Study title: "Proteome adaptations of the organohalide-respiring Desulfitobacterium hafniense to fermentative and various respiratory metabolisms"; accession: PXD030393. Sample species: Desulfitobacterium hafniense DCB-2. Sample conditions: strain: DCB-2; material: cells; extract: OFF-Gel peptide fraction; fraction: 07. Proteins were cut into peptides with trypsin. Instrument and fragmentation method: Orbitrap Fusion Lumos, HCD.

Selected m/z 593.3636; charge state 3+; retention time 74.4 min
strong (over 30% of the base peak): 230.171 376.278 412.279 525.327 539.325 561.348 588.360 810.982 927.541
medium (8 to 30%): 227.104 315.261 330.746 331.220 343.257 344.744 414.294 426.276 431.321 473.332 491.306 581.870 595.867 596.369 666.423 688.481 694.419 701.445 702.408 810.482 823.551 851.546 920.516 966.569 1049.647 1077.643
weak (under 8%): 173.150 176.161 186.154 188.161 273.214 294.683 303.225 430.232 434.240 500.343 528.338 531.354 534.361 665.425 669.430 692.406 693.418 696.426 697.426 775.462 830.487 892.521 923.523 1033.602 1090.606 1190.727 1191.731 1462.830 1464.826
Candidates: {"(tmt)-TK(tmt)YPELPDK(tmt)": 0.99}
Mods: a TMT 6/10/11-plex tag on the N-terminus, a TMT 6/10/11-plex tag on K2 and a TMT 6/10/11-plex tag on K9
Formula: C74[13C]12H139N14[15N]3O22
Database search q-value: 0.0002
Species: Desulfitobacterium hafniense
Neutral mass: 1777.069 Da
Fragment ions: 230.171 = tag ion, 588.360 = y(3), 376.278 = y(1), 539.325 = b(5)++, 927.541 = y(6), 426.276 = b(3)++, 701.445 = y(4), 491.306 = y(2), 1077.643 = b(5), 344.744 = b(2)++, 596.369 = b(6)++ M+1, 595.867 = b(6)++, 851.546 = b(3), 688.481 = b(2), 227.104 = PE internal, 331.220 = b(1), 1049.647 = a(5), 823.551 = a(3), 1191.731 = b(6) M+1, 294.683 = y(3)++, 1090.606 = y(7), 1190.727 = b(6), 830.487 = y(5), 303.225 = a(1)